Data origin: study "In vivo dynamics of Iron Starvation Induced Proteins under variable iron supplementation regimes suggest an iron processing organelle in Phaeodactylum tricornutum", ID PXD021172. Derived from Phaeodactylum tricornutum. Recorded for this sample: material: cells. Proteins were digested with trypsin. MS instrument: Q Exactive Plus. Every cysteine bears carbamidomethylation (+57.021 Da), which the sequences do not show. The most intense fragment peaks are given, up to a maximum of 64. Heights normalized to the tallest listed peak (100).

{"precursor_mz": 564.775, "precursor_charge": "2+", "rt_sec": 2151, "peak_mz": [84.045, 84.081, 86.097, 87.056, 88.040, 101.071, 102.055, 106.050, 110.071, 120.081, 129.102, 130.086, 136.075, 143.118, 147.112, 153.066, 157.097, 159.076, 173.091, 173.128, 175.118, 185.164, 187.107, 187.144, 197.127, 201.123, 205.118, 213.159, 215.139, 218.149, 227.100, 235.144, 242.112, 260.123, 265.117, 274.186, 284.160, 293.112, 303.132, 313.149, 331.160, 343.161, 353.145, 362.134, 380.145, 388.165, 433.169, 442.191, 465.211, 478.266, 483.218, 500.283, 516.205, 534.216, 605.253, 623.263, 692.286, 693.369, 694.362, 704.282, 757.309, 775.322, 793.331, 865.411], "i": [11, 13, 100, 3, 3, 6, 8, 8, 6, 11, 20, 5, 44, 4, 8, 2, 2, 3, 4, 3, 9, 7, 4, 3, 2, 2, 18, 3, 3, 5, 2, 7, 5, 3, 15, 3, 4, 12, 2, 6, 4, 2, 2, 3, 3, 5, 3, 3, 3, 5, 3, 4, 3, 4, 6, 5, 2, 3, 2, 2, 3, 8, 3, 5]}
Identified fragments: 84.045 = imm(E-H2O), 86.097 = imm(L/I), 88.040 = y1-H2O, 102.055 = imm(E), 106.050 = y1, 136.075 = imm(Y), 159.076 = internal SA, 173.091 = internal AT, 185.164 = internal IV-CO, 187.107 = y2-H2O, 187.144 = internal TI-CO, 197.127 = internal TI-H2O, 205.118 = y2, 213.159 = internal IV, 215.139 = internal TI, 242.112 = internal SAT-H2O, 260.123 = internal SAT, 265.117 = a2, 293.112 = b2, 331.160 = internal SATA, 362.134 = b3-H2O, 380.145 = b3, 433.169 = b4-H2O, 534.216 = b5-H2O, 605.253 = b6-H2O, 623.263 = b6, 692.286 = b7-H2O, 793.331 = b8-H2O
Best candidate: YESATASTIVS, 99%
Modified residues: none; Elemental formula: C48H77N11O20; Calculated monoisotopic mass: 1127.5346 Da; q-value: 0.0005; Source protein: Small ribosomal subunit protein uS15 N-terminal domain-containing protein (PTTT1_LOCUS1307, A0A8J9SX59); Location: 141-151; Precursor neutral mass: 1127.535 Da; Residues whose order the peaks leave open: Y1-E2, A4-A6, S7-I9